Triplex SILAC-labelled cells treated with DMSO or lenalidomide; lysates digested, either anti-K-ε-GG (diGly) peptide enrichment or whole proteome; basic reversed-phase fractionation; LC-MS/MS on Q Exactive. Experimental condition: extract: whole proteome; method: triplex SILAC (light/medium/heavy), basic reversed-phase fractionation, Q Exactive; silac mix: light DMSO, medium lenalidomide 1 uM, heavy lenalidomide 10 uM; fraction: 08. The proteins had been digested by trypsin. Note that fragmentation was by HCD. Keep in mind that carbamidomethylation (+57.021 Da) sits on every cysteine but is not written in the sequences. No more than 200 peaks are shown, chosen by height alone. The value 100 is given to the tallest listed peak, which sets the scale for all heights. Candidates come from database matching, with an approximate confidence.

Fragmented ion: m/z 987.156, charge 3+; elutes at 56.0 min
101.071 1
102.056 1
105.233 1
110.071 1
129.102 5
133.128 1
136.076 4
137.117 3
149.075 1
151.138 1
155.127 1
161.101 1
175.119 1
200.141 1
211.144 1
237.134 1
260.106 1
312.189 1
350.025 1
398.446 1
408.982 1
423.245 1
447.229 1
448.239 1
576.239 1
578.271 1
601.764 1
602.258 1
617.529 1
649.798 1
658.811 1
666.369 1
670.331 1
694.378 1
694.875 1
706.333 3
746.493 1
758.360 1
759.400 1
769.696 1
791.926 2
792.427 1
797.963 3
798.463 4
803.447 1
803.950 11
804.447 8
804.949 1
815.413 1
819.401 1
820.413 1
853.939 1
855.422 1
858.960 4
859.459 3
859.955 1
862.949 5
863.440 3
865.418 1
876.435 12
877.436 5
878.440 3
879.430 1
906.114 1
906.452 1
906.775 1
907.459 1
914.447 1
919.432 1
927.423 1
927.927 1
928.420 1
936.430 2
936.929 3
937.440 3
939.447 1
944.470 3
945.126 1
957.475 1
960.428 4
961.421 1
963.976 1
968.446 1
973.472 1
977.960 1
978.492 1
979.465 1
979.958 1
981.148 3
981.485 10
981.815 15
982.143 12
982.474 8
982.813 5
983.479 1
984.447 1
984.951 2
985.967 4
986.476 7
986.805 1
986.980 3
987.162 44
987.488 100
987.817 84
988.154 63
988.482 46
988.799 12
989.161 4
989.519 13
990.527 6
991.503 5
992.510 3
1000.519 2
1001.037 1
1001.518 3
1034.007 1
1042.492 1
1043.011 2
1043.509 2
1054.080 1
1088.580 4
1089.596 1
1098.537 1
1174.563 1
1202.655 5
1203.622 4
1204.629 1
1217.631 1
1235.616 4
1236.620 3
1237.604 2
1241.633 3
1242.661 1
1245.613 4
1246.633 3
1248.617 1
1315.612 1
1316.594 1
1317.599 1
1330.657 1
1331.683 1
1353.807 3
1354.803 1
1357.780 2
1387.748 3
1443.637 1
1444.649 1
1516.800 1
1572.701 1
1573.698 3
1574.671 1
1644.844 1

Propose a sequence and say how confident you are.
{"ENPRNFSDNQLQEGKNVIGLQMGTNR": 0.99}

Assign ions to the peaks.
mz,ion
981.815,precursor-NH3+++ isotope
989.519,y9+
982.143,precursor-NH3+++ 2nd isotope
876.435,y8+
981.485,precursor-NH3+++
982.474,precursor-NH3+++ 3rd isotope
990.527,y9+ isotope
1202.655,y11+
877.436,y8+ isotope
991.503,y18-H2O++
1088.580,y10+
960.428,b8+
936.929,b16++ isotope
1387.748,y13+
706.333,y6+
981.148,precursor-H2O+++
878.440,y8+ 2nd isotope
936.430,b16++
1000.519,y18++
1572.701,b13+
1443.637,b12+
101.071,Imm-Q
578.271,y5+
601.764,b10++
694.378,y13++
927.927,b16-NH3++
1516.800,y14+
819.401,y7+
758.360,b6+
1042.492,b18++
1315.612,b11+
447.229,y4+
1444.649,b12+ isotope
175.119,y1+
1034.007,b18-NH3++
1248.617,b22-NH3++
694.875,y13++ isotope
927.423,b16-H2O++
1644.844,y15+
649.798,b11-NH3++
879.430,b15++
102.056,a1+

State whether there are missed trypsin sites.
2 skipped, after R4 and K15.

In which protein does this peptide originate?
Transgelin-2 (TAGLN2, P37802), residues 157 to 182.

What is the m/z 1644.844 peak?
That's y15+ at m/z 1644.844, in other words the last 15 residues (QEGKNVIGLQMGTNR), charge 1+.